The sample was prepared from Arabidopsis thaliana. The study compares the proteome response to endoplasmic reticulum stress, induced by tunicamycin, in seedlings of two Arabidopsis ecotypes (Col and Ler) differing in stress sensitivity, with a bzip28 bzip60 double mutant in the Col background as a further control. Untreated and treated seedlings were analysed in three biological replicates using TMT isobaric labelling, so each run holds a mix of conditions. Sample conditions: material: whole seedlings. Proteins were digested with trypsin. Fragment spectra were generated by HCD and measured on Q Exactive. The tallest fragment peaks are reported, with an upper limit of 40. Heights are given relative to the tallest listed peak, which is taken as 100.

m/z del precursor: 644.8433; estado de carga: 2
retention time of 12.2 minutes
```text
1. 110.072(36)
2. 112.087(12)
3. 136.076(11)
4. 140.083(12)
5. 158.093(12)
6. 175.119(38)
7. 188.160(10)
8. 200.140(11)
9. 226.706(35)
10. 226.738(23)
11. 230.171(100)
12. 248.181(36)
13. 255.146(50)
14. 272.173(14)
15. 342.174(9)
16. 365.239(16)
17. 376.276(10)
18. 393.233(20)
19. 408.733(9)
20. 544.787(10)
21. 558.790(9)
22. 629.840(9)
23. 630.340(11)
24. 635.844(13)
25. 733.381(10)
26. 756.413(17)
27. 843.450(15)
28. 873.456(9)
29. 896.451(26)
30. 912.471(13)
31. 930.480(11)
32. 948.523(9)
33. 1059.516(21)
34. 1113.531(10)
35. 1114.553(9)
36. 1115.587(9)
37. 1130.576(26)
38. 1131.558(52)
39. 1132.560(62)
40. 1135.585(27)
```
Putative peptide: [TMT6plex]-YYSISSSPR
Certainty: confident, 99%
Elemental formula: C55[13C]4H90N13[15N]O18 | Theoretical neutral mass: 1287.6662 Da | Mass error: +4.5 ppm | Matched intensity: 47% | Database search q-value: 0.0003 | Observed mass: 1287.672 Da | Residues whose order the peaks leave open: S3-I4
Peak identities: y1 at 175.119, y2 at 272.173, y7 at 733.381, y8 at 896.451, b1 at 393.233, b4 at 756.413, b5 at 843.450, b6 at 930.480, b8 at 1114.553, y1-NH3 at 158.093, y2-NH3 at 255.146, y3-NH3 at 342.174, b6-H2O at 912.471, a1 at 365.239, p-H2O++ at 635.844, immonium R-NH3 at 112.087, immonium Y at 136.076, cleaved tag at 230.171